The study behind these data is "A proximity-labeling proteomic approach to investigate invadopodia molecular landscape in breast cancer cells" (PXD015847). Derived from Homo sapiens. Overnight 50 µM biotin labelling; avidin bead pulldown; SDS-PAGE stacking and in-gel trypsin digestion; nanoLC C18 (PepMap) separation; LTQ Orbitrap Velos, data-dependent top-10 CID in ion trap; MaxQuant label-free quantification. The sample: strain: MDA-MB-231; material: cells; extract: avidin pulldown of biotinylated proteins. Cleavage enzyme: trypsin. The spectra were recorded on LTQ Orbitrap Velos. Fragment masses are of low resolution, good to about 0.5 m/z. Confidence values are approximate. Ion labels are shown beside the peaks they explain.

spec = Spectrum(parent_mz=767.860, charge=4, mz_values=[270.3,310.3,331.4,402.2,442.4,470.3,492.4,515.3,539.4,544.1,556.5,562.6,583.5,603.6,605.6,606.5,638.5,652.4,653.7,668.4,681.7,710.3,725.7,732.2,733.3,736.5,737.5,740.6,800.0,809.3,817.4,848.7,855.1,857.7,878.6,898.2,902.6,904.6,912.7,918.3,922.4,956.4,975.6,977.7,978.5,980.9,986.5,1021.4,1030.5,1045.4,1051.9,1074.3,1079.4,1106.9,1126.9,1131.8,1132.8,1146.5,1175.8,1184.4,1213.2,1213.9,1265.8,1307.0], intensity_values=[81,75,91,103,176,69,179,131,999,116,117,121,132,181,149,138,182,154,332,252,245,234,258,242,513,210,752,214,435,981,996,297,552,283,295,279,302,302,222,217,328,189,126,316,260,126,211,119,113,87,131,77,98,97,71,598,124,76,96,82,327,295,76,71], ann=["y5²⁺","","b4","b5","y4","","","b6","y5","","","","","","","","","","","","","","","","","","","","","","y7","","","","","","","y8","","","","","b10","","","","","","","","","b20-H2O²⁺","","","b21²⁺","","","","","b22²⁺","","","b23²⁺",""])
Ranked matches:
1. SGDAAIVDM[Oxidation]VPGKPM[Carbamidomethyl]C[Carbamidomethyl]VESFSDYPPLGR - 20%
2. SGDAAIVDM[Oxidation]VPGKPMC[Carbamidomethyl]VE[Carbamidomethyl]SFSDYPPLGR - 10%
Measured neutral mass: 3067.411 Da